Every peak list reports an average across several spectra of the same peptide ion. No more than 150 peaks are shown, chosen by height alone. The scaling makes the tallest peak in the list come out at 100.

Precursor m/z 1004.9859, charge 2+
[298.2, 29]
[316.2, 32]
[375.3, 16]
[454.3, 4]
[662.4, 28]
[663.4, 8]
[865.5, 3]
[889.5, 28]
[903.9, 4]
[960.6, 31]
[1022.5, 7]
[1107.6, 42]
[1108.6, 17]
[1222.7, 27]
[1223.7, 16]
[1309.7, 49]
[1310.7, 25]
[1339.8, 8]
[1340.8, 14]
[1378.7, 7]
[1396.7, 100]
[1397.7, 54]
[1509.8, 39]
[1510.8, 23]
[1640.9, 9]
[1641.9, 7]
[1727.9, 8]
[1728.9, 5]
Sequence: IAPSMLSSDFANLASEAER (0.99)
Elemental formula: C85H137N23O31S
Calculated mass: 2007.9572 Da
Backbone bonds with an ion: 11 of 18
Fragment ions: y(3) 375.3 | y(6) 662.4 | y(8) 889.5 | y(9) 960.6 | y(10) 1107.6 | y(11) 1222.7 | y(12) 1309.7 | y(13) 1396.7 | y(14) 1509.8 | y(15) 1640.9 | y(16) 1727.9 | y(13)-H2O 1378.7 | y(17)-H2O^2 903.9 | y(6) iso1 663.4 | y(10) iso1 1108.6 | y(11) iso1 1223.7 | y(12) iso1 1310.7 | y(13) iso1 1397.7 | y(14) iso1 1510.8 | y(15) iso1 1641.9 | y(16) iso1 1728.9

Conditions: Source organism: Zea mays. The fragmentation method was HCD. The fragment scans are low resolution (about ±0.5 m/z).